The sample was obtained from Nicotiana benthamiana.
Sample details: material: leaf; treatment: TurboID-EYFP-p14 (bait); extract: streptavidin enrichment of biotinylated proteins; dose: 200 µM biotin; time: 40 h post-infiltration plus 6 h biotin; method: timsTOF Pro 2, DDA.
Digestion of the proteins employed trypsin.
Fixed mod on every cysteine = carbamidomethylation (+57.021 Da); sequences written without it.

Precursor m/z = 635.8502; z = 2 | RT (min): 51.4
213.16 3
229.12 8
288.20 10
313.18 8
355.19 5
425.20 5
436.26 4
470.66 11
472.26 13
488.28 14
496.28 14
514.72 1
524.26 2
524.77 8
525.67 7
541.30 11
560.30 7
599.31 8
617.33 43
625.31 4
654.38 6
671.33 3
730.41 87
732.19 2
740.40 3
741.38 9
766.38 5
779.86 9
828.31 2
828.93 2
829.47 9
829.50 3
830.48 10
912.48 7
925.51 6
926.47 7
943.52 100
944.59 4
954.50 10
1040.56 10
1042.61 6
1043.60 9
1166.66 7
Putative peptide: DLVNVLEEAIR, 0.99
Elemental formula: C55H95N15O19; Bonds covered: 8 of 10; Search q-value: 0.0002; Neutral mass: 1269.686 Da; Order not shown by the fragments: D1-L2, I10-R11
Ion assignments: 213.16 int. LV; 229.12 b2; 288.20 y2; 425.20 b4-17; 472.26 y8^2+; 488.28 y4; 524.26 b5-17; 541.30 b5; 599.31 y5-18; 617.33 y5; 654.38 b6; 730.41 y6; 829.47 y7; 912.48 b8; 925.51 y8-18; 943.52 y8; 1042.61 y9